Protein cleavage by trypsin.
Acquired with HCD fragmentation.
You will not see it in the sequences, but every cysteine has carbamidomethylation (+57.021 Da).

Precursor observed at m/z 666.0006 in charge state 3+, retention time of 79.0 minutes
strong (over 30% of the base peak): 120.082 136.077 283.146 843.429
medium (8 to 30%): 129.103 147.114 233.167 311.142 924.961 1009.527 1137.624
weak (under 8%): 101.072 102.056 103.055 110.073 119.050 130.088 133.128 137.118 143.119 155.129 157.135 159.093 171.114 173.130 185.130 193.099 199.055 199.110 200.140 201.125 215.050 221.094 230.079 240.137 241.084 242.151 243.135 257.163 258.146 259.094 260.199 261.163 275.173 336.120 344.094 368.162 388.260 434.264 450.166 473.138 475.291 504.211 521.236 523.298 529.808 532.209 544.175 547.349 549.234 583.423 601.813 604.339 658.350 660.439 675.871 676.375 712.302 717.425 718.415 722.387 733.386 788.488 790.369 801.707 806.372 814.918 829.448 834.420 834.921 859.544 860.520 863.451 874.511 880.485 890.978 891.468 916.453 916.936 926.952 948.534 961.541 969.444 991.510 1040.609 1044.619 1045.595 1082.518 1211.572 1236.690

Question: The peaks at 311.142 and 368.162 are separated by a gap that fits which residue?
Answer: The gap is 57.020, which matches glycine (G), residue mass 57.021.

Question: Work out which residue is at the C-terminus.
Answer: Lysine, symbol K.

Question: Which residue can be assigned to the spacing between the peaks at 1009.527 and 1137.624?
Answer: A gap of 128.097 fits lysine (K), residue mass 128.095.

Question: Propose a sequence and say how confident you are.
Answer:
1. FYGYDNVKEYLESLQK	confident, 99%

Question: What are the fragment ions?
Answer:
120.082	immonium F
136.077	immonium Y
283.146	a2
843.429	y14++
129.103	y1-H2O
924.961	y15++
1137.624	y9
311.142	b2
147.114	y1
1009.527	y8
475.291	y4
173.130	int. SL-CO
880.485	y7
258.146	y2-NH3
275.173	y2
193.099	int. YG-CO
201.125	int. SL
717.425	y6
604.339	y5
130.088	y1-NH3
102.056	immonium E
834.921	y14-NH3++
257.163	y2-H2O
733.386	y12++
814.918	y13++
101.072	immonium Q
221.094	int. YG
676.375	y11++ 13C
242.151	int. LQ
450.166	int. GYDN
368.162	b3
230.079	int. DN
916.453	y15-NH3++
675.871	y11++
991.510	y8-H2O
388.260	y3
243.135	int. LE
336.120	int. GYD
863.451	y7-NH3
1236.690	y10
916.936	b15-NH3++
834.420	y14-H2O++

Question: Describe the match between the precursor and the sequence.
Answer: Error in ppm: +8.7 (calculated m/z 665.9948).

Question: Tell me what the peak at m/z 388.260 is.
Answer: The signal at m/z 388.260 is annotated y3: the last 3 residues (LQK), charge 1+.